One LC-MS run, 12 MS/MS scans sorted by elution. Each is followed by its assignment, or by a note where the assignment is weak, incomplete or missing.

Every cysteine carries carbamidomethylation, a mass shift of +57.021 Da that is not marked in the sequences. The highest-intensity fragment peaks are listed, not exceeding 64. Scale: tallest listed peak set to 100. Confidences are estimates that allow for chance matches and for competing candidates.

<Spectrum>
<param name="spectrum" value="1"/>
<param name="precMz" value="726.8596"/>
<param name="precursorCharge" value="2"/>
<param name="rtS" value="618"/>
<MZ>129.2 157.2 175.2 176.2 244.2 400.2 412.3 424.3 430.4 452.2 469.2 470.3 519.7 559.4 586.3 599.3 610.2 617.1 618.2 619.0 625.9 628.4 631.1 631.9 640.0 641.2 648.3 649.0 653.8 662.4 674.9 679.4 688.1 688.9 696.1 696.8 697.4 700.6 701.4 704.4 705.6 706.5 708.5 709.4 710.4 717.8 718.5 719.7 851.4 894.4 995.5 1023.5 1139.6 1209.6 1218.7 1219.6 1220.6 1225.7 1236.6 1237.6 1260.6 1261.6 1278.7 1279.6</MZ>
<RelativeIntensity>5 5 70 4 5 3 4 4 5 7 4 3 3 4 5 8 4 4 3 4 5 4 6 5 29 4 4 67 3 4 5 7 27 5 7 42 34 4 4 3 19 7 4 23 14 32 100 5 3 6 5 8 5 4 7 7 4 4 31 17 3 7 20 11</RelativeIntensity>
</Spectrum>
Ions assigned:
175.2,y_1 +R
430.4,y_3 +VR
559.4,y_4 +E
452.2,b_4
894.4,b_8
1023.5,b_9 +E
1278.7,b_11 +VR
640.0,b_11^2
157.2,y_1-H2O
412.3,y_3-H2O
1236.6,y_10-NH3
1260.6,b_11-H2O
1261.6,b_11-NH3
424.3,a_4
995.5,a_9
717.8,precursor-H2O^2
1237.6,y_10-NH3 isotope
1279.6,b_11 isotope
Sequence: QATENAKEEVRR with a sodium ion in place of a proton (+21.982 Da) (unlocalised) (prob. 55%); else SSEPVQHEEVRR (prob. 35%)
Another sequence also explains some of the peaks.

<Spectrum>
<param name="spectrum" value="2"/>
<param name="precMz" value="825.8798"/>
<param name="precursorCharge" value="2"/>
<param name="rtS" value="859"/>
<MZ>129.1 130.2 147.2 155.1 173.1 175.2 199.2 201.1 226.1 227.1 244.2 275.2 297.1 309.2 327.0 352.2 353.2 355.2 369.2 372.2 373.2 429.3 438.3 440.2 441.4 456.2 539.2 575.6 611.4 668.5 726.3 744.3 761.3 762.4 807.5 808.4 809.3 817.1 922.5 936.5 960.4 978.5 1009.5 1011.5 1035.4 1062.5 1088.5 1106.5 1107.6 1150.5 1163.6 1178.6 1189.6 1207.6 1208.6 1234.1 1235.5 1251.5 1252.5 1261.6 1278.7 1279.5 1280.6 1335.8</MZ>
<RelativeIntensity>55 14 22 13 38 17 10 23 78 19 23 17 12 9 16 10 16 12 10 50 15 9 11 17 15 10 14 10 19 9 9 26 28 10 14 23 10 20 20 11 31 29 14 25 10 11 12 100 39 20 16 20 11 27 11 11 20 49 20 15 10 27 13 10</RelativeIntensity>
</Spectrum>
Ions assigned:
147.2,y_1 +K
275.2,y_2 +K
372.2,y_3 +P
922.5,y_8
1009.5,y_9 +S
1106.5,y_10 +P
1207.6,y_11 +T
1278.7,y_12 +A
1335.8,y_13 +G
668.5,y_13^2
201.1,b_2 +AE
1178.6,b_12
1279.5,b_13 +T
129.1,y_1-H2O
807.5,y_7-H2O
1088.5,y_10-H2O
1189.6,y_11-H2O
355.2,b_4-H2O
173.1,a_2
808.4,b_9-H2O or y_7-NH3
1261.6,b_13-H2O or y_12-NH3
817.1,precursor-H2O^2
1107.6,y_10 isotope
1208.6,y_11 isotope
1280.6,b_13 isotope
Sequence: AEDGATPSPSNETPKK, carrying a sodium ion in place of a proton (+21.982 Da) at an undetermined site (prob. 90%)

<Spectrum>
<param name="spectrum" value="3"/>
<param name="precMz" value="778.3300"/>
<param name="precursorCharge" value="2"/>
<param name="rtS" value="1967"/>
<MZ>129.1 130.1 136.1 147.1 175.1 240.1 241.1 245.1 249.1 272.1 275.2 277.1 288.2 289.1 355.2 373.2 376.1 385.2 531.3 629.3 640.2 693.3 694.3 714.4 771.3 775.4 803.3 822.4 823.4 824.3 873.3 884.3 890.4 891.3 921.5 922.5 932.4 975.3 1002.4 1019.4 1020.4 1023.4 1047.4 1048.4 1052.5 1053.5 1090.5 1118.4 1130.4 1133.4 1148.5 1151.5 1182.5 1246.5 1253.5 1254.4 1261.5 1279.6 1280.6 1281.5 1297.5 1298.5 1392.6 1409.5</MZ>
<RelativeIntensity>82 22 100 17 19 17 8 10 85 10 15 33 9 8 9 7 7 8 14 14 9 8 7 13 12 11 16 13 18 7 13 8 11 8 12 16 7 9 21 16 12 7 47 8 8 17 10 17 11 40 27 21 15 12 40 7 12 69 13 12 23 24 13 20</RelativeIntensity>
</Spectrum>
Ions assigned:
147.1,y_1 +K
275.2,y_2 +K
775.4,y_6
890.4,y_7 +D
1019.4,y_8 +E
1148.5,y_9 +E
1279.6,y_10 +M
640.2,y_10^2
1392.6,y_11 +L
277.1,b_2 +YL
1047.4,b_8
1118.4,b_9 +A
1409.5,b_11 +YK
129.1,y_1-H2O
629.3,y_5-NH3
873.3,y_7-NH3
1002.4,y_8-NH3
1130.4,y_9-H2O
1261.5,y_10-H2O
249.1,a_2
1253.5,a_10
891.3,y_7 isotope
1020.4,y_8 isotope
1048.4,b_8 isotope
1280.6,y_10 isotope
Sequence: YLMEEDEDAYKK plus a sodium ion in place of a proton (+21.982 Da), site not determined (prob. 90%)

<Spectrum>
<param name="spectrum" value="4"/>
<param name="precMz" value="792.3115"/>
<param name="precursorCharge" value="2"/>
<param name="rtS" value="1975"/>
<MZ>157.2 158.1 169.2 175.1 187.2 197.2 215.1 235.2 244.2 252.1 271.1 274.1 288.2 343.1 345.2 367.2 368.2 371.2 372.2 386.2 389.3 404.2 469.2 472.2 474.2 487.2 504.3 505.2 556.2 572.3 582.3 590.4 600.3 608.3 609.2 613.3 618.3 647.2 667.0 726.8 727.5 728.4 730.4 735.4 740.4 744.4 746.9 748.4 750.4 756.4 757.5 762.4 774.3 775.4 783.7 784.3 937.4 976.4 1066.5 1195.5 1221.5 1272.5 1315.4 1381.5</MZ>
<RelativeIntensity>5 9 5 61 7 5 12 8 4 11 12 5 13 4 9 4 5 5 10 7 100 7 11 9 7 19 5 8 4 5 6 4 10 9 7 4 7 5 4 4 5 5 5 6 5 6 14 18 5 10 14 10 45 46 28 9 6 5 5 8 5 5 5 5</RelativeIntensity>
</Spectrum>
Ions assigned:
175.1,y_1 +R
608.3,y_4 +CLC
937.4,y_7 +SLE
469.2,y_7^2
1066.5,y_8 +E
1195.5,y_9 +E
667.0,y_10^2 +D[Cation:Na]
735.4,y_11^2 +H
252.1,b_2 +NH
389.3,b_3 +D[Cation:Na]
647.2,b_5 +EE
976.4,b_8 +SLE
157.2,y_1-H2O
158.1,y_1-NH3
590.4,y_4-H2O
1315.4,y_10-NH3
235.2,b_2-NH3
371.2,b_3-H2O
372.2,b_3-NH3
1221.5,a_10
1381.5,a_11
783.7,precursor-H2O^2
Sequence: NHDEESLECLCR with a sodium ion in place of a proton (+21.982 Da); the site is not settled (prob. 85%)

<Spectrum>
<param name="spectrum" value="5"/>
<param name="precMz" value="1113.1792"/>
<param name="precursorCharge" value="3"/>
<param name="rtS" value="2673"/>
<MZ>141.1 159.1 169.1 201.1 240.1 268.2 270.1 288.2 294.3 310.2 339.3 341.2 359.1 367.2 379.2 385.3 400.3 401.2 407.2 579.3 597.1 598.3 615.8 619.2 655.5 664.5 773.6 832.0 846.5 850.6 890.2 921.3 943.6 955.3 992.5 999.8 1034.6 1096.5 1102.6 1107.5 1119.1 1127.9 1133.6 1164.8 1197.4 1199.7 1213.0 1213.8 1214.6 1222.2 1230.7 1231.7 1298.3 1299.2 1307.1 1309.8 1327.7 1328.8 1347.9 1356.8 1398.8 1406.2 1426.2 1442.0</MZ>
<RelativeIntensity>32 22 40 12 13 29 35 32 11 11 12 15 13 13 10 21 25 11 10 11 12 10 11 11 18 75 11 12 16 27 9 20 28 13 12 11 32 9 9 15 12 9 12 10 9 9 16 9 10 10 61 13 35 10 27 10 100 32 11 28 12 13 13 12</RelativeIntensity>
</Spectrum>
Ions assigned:
385.3,y_3 +HTK
850.6,y_7
1034.6,y_9 +IA
1133.6,y_10 +V
1230.7,y_11 +P
1327.7,y_12 +P
664.5,y_12^2
1398.8,y_13 +A
1127.9,y_20^2
1307.1,y_23^2 +TEE
1356.8,y_24^2 +V
1406.2,y_25^2 +V
1442.0,y_26^2 +A
159.1,b_2 +GT
288.2,b_3 +E
359.1,b_4 +A
579.3,y_5-H2O
1309.8,y_12-H2O
1298.3,y_23-H2O^2
141.1,b_2-H2O
270.1,b_3-H2O
341.2,b_4-H2O
846.5,b_16-H2O^2
1107.5,precursor-H2O^3
1231.7,y_11 isotope
1328.8,y_12 isotope
Sequence: GTEAPAVVTEEEDDDEETAPPVIAPRPDHTK with a sodium ion in place of a proton (+21.982 Da); the site is not settled (prob. 90%)

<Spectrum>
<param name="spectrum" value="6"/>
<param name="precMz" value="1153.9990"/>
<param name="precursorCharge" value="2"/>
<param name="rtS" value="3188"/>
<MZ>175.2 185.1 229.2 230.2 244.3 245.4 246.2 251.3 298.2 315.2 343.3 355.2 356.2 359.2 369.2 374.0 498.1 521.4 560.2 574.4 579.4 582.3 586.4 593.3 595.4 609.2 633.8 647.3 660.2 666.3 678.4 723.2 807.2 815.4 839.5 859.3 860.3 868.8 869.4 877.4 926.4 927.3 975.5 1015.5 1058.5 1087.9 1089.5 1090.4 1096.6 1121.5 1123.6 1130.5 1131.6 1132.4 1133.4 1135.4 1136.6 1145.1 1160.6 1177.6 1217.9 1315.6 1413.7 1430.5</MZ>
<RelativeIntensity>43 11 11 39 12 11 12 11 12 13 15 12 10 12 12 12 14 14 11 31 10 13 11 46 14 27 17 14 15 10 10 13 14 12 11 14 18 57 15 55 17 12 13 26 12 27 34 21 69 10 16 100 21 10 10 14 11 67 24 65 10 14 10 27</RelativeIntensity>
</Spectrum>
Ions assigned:
175.2,y_1 +R
246.2,y_2 +A
359.2,y_3 +L
574.4,y_6 +GGT
877.4,y_9 +SSE
1177.6,y_12 +QGD
1096.6,y_21^2
230.2,b_2 +DN
343.3,b_3 +L
593.3,b_5 +LD[Cation:Na]
1015.5,b_9
1130.5,b_10 +D
1315.6,b_12 +QG
229.2,y_2-NH3
975.5,y_10-NH3
1160.6,y_12-NH3
839.5,b_7-H2O
1413.7,b_13-NH3
315.2,a_3
666.3,a_6
926.4,b_8-H2O or y_18^2
1145.1,precursor-H2O^2
1131.6,b_10 isotope
Sequence: DNLLDTYSADQGDSSEGGTLAR with a sodium ion in place of a proton (+21.982 Da) (unlocalised) (prob. 90%)

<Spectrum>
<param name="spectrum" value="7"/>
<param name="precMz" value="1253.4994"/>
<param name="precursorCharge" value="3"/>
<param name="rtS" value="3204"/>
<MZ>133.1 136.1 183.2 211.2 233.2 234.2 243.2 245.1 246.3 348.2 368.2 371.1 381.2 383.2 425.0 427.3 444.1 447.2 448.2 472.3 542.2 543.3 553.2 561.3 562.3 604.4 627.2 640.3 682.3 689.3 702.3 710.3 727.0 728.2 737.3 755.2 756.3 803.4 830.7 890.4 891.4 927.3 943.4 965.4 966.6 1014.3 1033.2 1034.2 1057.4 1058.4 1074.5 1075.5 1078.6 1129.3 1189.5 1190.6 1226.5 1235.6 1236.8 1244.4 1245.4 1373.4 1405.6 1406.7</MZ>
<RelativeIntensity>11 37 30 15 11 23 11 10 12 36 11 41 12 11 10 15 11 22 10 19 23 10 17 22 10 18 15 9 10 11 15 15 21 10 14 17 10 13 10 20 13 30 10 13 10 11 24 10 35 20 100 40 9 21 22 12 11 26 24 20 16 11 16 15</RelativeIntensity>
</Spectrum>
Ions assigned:
234.2,y_2 +SK
348.2,y_3 +N
447.2,y_4 +V
561.3,y_5 +N
689.3,y_6 +Q
803.4,y_7 +N
890.4,y_8 +S
1074.5,y_10 +PS
1189.5,y_11 +D
1405.6,y_13 +TD
381.2,b_4
553.2,b_6 +GD
640.3,b_7 +S
755.2,b_8 +D
927.3,b_10 +GD
1014.3,b_11 +S
1129.3,b_12 +D
1244.4,b_13 +D
1373.4,b_14 +E
1057.4,y_10-NH3
737.3,b_8-H2O
136.1,Imm-Y
562.3,y_5 isotope
756.3,b_8 isotope
891.4,y_8 isotope
1058.4,y_10-NH3 isotope
1075.5,y_10 isotope
1190.6,y_11 isotope
1245.4,b_13 isotope
1406.7,y_13 isotope
Sequence: AGHDGDSDGDSDDEEGYFICPITDDPSSNQNVNSK picked at isotope +1 (prob. 90%)
Bond coverage: 19 of 34; Order not shown by the fragments: A1-D4, G5-D6, G9-D10, E15-I22, T23-D24, P26-S27, S34-K35

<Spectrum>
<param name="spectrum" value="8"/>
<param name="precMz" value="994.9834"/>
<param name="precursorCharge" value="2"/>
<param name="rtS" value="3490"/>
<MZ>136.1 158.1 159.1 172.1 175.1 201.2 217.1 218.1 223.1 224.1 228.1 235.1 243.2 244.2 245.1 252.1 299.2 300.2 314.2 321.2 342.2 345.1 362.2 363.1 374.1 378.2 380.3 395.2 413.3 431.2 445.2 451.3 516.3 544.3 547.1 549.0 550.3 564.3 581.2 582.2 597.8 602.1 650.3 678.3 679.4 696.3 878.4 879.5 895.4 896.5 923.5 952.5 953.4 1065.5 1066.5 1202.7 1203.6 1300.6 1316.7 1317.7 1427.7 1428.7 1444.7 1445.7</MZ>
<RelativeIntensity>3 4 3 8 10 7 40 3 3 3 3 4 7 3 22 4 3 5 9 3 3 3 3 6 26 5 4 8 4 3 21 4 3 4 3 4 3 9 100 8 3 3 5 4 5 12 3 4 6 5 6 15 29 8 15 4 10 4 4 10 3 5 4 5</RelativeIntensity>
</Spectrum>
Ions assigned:
175.1,y_1 +R
395.2,y_3 +GY
581.2,y_4 +W
696.3,y_5 +N[Deamidated]
953.4,y_8 +GSL
1066.5,y_9 +I
1203.6,y_10 +H
1317.7,y_11 +N
1445.7,y_12 +Q
245.1,b_2 +MI
374.1,b_3 +E
445.2,b_4 +A
544.3,b_5 +V
923.5,b_8 +QNH
158.1,y_1-NH3
321.2,y_2-NH3
378.2,y_3-NH3
564.3,y_4-NH3
678.3,y_5-H2O
679.4,y_5-NH3
878.4,y_7-H2O
879.5,y_7-NH3
1300.6,y_11-NH3
1427.7,y_12-H2O
1428.7,y_12-NH3
228.1,b_2-NH3
217.1,a_2
516.3,a_5
895.4,a_8
1065.5,a_10
136.1,Imm-Y
582.2,y_4 isotope
Sequence: MIEAVQNHIGSLN[Deamidated]WGYR (prob. 98%)
Bond coverage: 12 of 16; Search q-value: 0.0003; Order not shown by the fragments: M1-I2, G10-L12, G15-Y16

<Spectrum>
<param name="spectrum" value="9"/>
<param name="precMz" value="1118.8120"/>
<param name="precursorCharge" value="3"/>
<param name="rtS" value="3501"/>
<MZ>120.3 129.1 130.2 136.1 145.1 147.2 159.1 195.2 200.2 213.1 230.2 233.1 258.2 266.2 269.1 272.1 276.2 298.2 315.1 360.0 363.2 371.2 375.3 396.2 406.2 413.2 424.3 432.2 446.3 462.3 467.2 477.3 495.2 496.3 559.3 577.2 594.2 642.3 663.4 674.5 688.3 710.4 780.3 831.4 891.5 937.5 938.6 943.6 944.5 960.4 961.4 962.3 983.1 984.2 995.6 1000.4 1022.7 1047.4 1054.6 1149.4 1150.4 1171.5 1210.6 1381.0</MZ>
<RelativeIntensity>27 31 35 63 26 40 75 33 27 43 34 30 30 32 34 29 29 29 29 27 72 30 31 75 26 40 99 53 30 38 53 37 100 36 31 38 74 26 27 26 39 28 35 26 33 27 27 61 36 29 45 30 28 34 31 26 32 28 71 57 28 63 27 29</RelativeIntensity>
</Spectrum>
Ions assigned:
147.2,y_1 +K
276.2,y_2 +E
363.2,y_3 +S
462.3,y_4 +V
577.2,y_5 +D
937.5,y_8 +FVN
1149.4,y_10 +PD
230.2,b_3 +ASA
424.3,b_5 +GH
495.2,b_6 +A
594.2,b_7 +V
780.3,b_17^2
995.6,b_20^2 +DWE
129.1,y_1-H2O
258.2,y_2-H2O
269.1,b_4-H2O
406.2,b_5-H2O
477.3,b_6-H2O
663.4,b_8-H2O
120.3,Imm-F
496.3,b_6 isotope
1150.4,y_10 isotope
Sequence: ASAGHAVSIAQDDAGADDWETDPDFVNDVSEK + a sodium ion in place of a proton (+21.982 Da) (site open) (prob. 40%)

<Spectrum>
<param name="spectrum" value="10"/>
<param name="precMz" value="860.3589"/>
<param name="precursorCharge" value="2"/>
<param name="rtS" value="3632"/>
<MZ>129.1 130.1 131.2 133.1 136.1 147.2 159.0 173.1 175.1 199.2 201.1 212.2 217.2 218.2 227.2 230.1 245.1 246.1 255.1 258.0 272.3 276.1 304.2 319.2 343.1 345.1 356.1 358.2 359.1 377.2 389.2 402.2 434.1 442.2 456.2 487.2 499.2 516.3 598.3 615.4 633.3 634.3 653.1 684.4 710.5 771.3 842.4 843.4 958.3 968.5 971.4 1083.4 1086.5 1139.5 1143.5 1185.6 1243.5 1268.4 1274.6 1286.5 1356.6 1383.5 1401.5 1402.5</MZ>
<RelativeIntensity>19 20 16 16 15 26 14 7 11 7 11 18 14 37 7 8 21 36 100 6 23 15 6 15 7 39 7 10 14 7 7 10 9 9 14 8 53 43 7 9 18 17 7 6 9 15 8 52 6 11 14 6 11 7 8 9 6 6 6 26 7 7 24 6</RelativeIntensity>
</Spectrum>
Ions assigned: no assignments
Sequence: no reliable match

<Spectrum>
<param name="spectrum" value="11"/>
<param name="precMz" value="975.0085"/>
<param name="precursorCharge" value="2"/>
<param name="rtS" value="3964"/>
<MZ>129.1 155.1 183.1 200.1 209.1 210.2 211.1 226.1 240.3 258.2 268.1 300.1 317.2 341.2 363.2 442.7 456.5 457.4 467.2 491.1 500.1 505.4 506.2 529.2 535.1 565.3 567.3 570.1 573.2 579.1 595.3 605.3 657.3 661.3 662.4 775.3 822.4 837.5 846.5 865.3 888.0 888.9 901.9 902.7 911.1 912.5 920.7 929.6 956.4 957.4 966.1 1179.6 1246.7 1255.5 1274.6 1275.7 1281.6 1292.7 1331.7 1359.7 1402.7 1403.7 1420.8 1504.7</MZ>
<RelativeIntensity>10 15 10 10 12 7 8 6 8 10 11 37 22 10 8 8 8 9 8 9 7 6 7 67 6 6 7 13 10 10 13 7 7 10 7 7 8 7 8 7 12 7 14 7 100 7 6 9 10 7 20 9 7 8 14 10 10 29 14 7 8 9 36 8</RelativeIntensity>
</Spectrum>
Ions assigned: no assignments
Sequence: unidentified

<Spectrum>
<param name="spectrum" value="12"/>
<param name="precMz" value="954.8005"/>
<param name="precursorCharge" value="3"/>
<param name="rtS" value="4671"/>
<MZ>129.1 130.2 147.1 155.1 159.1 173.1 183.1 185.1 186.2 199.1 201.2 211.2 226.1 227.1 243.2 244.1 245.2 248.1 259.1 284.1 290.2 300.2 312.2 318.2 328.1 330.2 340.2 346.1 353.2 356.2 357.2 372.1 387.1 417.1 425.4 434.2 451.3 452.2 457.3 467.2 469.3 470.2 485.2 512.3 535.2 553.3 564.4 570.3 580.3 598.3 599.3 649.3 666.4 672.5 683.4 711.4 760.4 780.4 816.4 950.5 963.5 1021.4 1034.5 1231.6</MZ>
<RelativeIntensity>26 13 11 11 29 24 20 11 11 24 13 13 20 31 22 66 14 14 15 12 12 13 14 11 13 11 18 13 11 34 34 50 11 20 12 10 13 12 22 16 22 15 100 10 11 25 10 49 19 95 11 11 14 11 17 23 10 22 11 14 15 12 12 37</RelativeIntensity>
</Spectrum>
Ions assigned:
147.1,y_1 +K
248.1,y_2 +T
434.2,y_3 +W
535.2,y_4 +T
649.3,y_5 +N
780.4,y_6 +M
950.5,y_8 +AV
1021.4,y_9 +A
1231.6,y_11 +PI
173.1,b_2 +AT
417.1,b_4 +ED
129.1,y_1-H2O
155.1,b_2-H2O
284.1,b_3-H2O
512.3,b_5-H2O
816.4,b_15^2 or y_22^3
159.1,Imm-W
Sequence: ATEDLWESLENASGKPIAAVMNTWTK (prob. 90%)
Bond coverage: 11 of 25; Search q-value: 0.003; Order not shown by the fragments: A1-T2, E3-D4, L5-K15, P16-I17, A19-V20

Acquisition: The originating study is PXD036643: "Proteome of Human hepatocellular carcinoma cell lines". The sample originates from Homo sapiens. Proteomic profiling of nine commonly used hepatocellular carcinoma cell lines, with each cell line's digest fractionated by high-pH reversed-phase chromatography into six fractions and analysed by data-dependent LC-MS/MS. The aim is a proteome overview of the cell lines and a spectral library for DIA quantification. The runs here are the six fractions of one replicate of the HCCLM3 cell line. The sample: run type: fraction series; strain: HCCLM3; material: cultured cells; health: hepatocellular carcinoma; medium: DMEM with 10% fetal bovine serum; extract: whole-cell lysate tryptic peptides, high-pH reversed-phase fractionated; fraction: 1. The sample was digested using trypsin. MS/MS on Q Exactive HF, fragmentation by HCD. MS2 resolution: low (0.5 m/z tolerance).